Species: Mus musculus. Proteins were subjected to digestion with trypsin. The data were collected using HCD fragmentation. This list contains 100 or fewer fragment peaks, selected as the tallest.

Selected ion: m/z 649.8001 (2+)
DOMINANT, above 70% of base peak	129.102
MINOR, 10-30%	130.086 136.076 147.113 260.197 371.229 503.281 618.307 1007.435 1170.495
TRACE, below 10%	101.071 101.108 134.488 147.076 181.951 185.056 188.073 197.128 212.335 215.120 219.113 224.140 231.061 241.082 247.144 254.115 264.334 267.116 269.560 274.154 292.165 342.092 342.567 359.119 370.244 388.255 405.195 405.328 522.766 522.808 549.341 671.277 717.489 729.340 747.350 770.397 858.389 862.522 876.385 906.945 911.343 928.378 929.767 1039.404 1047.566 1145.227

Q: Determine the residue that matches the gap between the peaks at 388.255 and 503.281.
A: Observed difference: 115.026. Matching residue: aspartate (D). Residue mass: 115.027.

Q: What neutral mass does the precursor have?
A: Evaluating 2 × (m/z − 1.00728) gives 1297.586 Da.

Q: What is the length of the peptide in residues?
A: A total of 10 residues.

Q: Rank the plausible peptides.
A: KYMEEN[Deamidated]DQLK - 99%

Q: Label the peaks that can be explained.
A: y1-H2O = 129.102 | y1 = 147.113 | y4 = 503.281 | y8 = 1007.435 | y3-NH3 = 371.229 | y1-NH3 = 130.086 | y5 = 618.307 | y9 = 1170.495 | y2 = 260.197 | imm(Y) = 136.076 | b7 = 911.343 | internal-N[Deamidated]DQ = 359.119 | y3-H2O = 370.244 | y6 = 747.350 | internal-N[Deamidated]D = 231.061 | y3 = 388.255 | b2 = 292.165 | y6-H2O = 729.340 | b2-H2O = 274.154 | a1 = 101.108 | y7 = 876.385 | b3-H2O = 405.195 | b8 = 1039.404 | y7-H2O = 858.389 | imm(Q) = 101.071

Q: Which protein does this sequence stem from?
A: B-cell receptor-associated protein 31 (Bcap31, Q61335), residues 149 to 158.

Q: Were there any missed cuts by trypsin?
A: The sequence shows 1: after K1.

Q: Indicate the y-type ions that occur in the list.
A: y1, y2, y3, y4, y5, y6, y7, y8 and y9.

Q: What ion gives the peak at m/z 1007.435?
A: The annotation at m/z 1007.435 is y8, which stands for the last 8 residues (MEENDQLK), charge 1+.